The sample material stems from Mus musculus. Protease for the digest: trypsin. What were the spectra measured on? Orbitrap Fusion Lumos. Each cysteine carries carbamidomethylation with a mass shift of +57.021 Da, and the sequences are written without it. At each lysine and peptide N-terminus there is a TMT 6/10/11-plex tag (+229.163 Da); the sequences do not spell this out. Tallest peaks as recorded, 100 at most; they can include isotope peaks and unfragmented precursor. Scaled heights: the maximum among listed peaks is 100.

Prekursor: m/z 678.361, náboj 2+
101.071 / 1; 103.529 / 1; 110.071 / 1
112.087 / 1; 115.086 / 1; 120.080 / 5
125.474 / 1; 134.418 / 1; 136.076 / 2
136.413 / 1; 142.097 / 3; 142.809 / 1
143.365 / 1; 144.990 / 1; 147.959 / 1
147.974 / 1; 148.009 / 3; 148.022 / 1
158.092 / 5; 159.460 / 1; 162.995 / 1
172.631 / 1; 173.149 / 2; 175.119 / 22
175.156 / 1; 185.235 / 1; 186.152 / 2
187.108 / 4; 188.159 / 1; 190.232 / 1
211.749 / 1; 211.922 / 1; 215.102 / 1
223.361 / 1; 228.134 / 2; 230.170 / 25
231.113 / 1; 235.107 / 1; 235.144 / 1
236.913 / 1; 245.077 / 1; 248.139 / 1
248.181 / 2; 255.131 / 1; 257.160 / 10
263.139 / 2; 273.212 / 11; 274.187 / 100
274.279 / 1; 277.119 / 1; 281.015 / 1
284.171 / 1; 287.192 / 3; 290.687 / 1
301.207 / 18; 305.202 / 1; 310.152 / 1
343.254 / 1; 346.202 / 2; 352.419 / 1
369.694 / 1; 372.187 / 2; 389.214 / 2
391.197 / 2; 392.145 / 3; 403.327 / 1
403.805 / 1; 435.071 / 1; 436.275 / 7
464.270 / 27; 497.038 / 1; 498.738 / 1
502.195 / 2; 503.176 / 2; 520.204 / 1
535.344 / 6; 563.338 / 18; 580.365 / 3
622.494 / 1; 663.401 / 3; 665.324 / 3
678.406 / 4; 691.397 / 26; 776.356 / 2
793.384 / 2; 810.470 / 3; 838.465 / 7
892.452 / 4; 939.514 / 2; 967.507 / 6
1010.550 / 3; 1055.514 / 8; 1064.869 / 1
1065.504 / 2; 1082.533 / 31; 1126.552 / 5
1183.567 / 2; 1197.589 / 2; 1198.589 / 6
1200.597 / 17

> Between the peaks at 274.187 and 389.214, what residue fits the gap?
Subtraction gives 115.027, which matches the residue mass of aspartate (D) (115.027).

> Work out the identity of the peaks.
  175.119 y1
  274.187 y2
  389.214 y3
  665.324 y5
  793.384 y6
  892.452 y7
  1055.514 y8
  301.207 b1
  464.270 b2
  563.338 b3
  691.397 b4
  838.465 b5
  967.507 b6
  1082.533 b7
  158.092 y1-NH3
  257.160 y2-NH3
  372.187 y3-NH3
  776.356 y6-NH3
  1065.504 b7-NH3
  273.212 a1
  436.275 a2
  535.344 a3
  663.401 a4
  810.470 a5
  939.514 a6
  187.108 DV-CO internal
  215.102 DV internal
  228.134 VQ internal
  235.144 YV-CO internal
  245.077 ED internal
  263.139 YV internal
  277.119 FE internal
  391.197 YVQ internal
  392.145 FED internal
  520.204 QFED internal
  101.071 immonium Q
  112.087 immonium R-NH3
  120.080 immonium F
  136.076 immonium Y
  230.170 cleaved tag

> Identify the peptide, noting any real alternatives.
AYVQFEDVR, high

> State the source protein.
Serine/arginine-rich splicing factor 10 (Srsf10, Q9R0U0), residues 54 to 62 (shared; other genes: 1).